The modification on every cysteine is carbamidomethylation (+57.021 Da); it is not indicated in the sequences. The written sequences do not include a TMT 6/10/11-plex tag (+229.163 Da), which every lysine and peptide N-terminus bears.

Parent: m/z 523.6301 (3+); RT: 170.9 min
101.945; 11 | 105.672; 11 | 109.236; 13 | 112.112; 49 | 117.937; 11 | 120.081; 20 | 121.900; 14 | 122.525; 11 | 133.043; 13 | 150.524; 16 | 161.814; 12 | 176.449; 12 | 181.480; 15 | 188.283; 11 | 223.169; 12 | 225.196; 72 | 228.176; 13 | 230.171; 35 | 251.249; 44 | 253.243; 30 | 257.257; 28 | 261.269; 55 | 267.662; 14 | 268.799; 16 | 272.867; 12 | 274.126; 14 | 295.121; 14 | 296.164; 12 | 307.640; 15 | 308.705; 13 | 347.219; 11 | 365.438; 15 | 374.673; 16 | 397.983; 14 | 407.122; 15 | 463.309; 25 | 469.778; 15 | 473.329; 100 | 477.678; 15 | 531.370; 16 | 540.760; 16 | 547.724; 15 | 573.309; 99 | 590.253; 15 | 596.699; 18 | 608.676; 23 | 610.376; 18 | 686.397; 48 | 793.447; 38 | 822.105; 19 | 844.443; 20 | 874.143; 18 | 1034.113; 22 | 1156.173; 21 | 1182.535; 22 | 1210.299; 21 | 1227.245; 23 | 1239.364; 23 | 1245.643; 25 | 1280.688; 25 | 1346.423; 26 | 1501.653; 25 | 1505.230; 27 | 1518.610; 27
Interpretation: DIDLLCFSK [90%]
PTMs: only the fixed ones
Monoisotopic mass: 1567.8686 Da
Mass error: -0.1 ppm
Share of listed intensity explained: 17%
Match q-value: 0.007
Organism: Mytilus galloprovincialis
What each peak is:
101.945; 11 = n/a | 105.672; 11 = n/a | 109.236; 13 = n/a | 112.112; 49 = n/a | 117.937; 11 = n/a | 120.081; 20 = imm. F | 121.900; 14 = n/a | 122.525; 11 = n/a | 133.043; 13 = imm. C(cam) | 150.524; 16 = n/a | 161.814; 12 = n/a | 176.449; 12 = n/a | 181.480; 15 = n/a | 188.283; 11 = n/a | 223.169; 12 = n/a | 225.196; 72 = n/a | 228.176; 13 = n/a | 230.171; 35 = tag ion | 251.249; 44 = n/a | 253.243; 30 = n/a | 257.257; 28 = n/a | 261.269; 55 = n/a | 267.662; 14 = n/a | 268.799; 16 = n/a | 272.867; 12 = n/a | 274.126; 14 = n/a | 295.121; 14 = n/a | 296.164; 12 = n/a | 307.640; 15 = n/a | 308.705; 13 = n/a | 347.219; 11 = n/a | 365.438; 15 = n/a | 374.673; 16 = n/a | 397.983; 14 = n/a | 407.122; 15 = n/a | 463.309; 25 = y_2 | 469.778; 15 = n/a | 473.329; 100 = n/a | 477.678; 15 = n/a | 531.370; 16 = n/a | 540.760; 16 = n/a | 547.724; 15 = n/a | 573.309; 99 = b_3 | 590.253; 15 = n/a | 596.699; 18 = n/a | 608.676; 23 = n/a | 610.376; 18 = y_3 | 686.397; 48 = b_4 | 793.447; 38 = n/a | 822.105; 19 = n/a | 844.443; 20 = n/a | 874.143; 18 = n/a | 1034.113; 22 = n/a | 1156.173; 21 = n/a | 1182.535; 22 = n/a | 1210.299; 21 = n/a | 1227.245; 23 = n/a | 1239.364; 23 = n/a | 1245.643; 25 = n/a | 1280.688; 25 = n/a | 1346.423; 26 = n/a | 1501.653; 25 = n/a | 1505.230; 27 = n/a | 1518.610; 27 = n/a

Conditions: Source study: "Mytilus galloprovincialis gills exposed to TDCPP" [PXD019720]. Sample from Mytilus galloprovincialis. Sample details: run type: fraction series; material: gills; mixed conditions: control, solvent control (acetone) and TDCPP 10 µg/L at 7 and 28 days; extract: high pH reversed-phase peptide fraction; fraction: fraction 5. Protease for the digest: trypsin. Spectrometer: LTQ Orbitrap Elite.